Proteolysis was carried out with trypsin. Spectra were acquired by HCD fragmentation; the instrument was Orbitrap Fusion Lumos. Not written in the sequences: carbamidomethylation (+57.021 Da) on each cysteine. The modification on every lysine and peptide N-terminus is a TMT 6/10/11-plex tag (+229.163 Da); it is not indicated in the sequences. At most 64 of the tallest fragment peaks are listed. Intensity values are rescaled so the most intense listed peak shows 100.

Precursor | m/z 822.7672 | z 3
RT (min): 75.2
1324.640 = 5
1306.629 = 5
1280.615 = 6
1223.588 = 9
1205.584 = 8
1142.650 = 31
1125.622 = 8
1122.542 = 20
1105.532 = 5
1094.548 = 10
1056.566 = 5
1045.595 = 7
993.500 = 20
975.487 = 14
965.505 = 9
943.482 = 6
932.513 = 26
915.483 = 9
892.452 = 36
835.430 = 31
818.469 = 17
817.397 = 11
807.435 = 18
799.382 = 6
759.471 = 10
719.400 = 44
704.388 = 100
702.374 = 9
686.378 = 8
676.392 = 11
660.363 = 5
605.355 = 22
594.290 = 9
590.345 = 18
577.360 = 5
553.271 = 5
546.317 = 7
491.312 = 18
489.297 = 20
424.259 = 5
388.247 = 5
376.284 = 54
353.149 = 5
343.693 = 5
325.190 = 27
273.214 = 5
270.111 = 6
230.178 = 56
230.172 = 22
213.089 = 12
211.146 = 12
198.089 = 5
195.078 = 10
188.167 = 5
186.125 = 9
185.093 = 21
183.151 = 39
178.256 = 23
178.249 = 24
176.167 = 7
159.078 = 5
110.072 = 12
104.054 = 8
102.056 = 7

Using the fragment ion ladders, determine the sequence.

The uncharged mass of the precursor at m/z 822.7672 (3+) is 2465.280 Da.

The y ions, taken from the C-terminus, build up from water plus a proton (19.018):
y1 376.284: +357.266 = K(+229.16)
y2 491.312: +115.028 = D
y3 605.355: +114.043 = N
y4 719.400: +114.045 = N
y5 818.469: +99.069 = V
y6 932.513: +114.044 = N
y7 1045.595: +113.082 = L/I
y8 1142.650: +97.055 = P
What is left from the last y ion to MH+: 1323.64 = residues not identified by this step

From the N-terminus, the b series, with one proton (1.007) as its origin:
b2 388.247: +387.240 = maybe A + S, or G + T, after taking off the terminal +229.16; order not shown
b3 489.297: +101.050 = T
b4 590.345: +101.048 = T
b5 704.388: +114.043 = N
b6 835.430: +131.042 = M
b7 892.452: +57.022 = G
b8 993.500: +101.048 = T
b9 1122.542: +129.042 = E
b10 1223.588: +101.046 = T
b11 1324.640: +101.052 = T

From these steps alone: <gap 387.240>TTNMGTETTPLNVNNDK. I and L are not distinguished.

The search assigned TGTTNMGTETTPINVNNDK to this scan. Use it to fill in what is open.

387.240 Da is [TMT6plex]-TG, whose residues add up to 387.232.
Its calculated mass is 2465.247 Da, and the precursor gives 2465.280.

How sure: secure
Assigned peaks: 102.06 [E immonium] | 104.05 [M immonium] | 159.08 [int. GT] | 183.15 [int. PI-CO] | 211.15 [int. PI] | 230.17 [intact tag] | 325.19 [int. PIN] | 376.28 [y1] | 388.25 [b2] | 424.26 [int. PINV] | 489.30 [b3] | 491.31 [y2] | 590.35 [b4] | 605.36 [y3] | 676.39 [a5] | 686.38 [b5-H2O] | 702.37 [y4-NH3] | 704.39 [b5] | 719.40 [y4] | 807.44 [y13-H2O++] | 818.47 [y5] | 835.43 [b6] | 892.45 [b7] | 915.48 [y6-NH3] | 932.51 [y6] | 965.51 [a8] | 975.49 [b8-H2O] | 993.50 [b8] | 1045.60 [y7] | 1094.55 [a9] | 1105.53 [b9-NH3] | 1122.54 [b9] | 1125.62 [y8-NH3] | 1142.65 [y8] | 1205.58 [b10-H2O] | 1223.59 [b10] | 1306.63 [b11-H2O] | 1324.64 [b11]